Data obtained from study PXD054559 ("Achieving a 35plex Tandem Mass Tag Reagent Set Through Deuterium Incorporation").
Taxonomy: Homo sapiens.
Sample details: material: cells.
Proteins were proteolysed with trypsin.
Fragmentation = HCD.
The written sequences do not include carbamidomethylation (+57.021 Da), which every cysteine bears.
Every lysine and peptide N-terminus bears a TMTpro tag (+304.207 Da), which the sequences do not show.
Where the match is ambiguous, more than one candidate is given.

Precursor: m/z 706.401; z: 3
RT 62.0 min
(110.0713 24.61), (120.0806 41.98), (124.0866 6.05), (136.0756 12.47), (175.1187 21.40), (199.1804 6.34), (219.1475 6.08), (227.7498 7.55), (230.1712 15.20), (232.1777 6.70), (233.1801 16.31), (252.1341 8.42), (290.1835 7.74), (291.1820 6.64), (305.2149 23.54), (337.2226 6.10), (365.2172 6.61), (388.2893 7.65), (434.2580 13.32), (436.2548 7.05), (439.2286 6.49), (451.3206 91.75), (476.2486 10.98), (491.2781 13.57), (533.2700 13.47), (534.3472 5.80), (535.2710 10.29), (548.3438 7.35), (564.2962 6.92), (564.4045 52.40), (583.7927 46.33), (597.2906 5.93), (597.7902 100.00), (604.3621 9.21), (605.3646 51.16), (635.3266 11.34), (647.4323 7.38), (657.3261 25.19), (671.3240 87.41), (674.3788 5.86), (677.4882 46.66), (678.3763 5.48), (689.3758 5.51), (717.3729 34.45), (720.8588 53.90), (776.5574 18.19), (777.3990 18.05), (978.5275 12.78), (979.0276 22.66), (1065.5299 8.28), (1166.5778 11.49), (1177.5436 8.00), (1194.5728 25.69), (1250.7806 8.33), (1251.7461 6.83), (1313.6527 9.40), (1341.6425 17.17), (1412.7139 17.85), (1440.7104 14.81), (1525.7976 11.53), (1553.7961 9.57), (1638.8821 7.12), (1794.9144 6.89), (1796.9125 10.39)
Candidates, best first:
1. RTEMENEFVLIK [near certain]
Molecular formula: C82[13C]14H159N19[15N]4O27S
Bond coverage: 7 of 11
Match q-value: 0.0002
Protein match: Keratin, type II cytoskeletal 8 (KRT8, P05787)
Species: Homo sapiens
Neutral mass: 2116.181 Da
Interpreted peaks: 120.0806 = F immonium, 305.2149 = whole tag, 451.3206 = y1, 476.2486 = b5^2, 533.2700 = b6^2, 564.4045 = y2, 597.7902 = b7^2, 671.3240 = b8^2, 674.3788 = b3-17, 677.4882 = y3, 720.8588 = b9^2, 776.5574 = y4, 777.3990 = b10^2, 1065.5299 = b6, 1166.5778 = a7, 1177.5436 = b7-17, 1194.5728 = b7, 1313.6527 = a8, 1341.6425 = b8, 1412.7139 = a9, 1440.7104 = b9, 1525.7976 = a10, 1553.7961 = b10, 1638.8821 = y11-18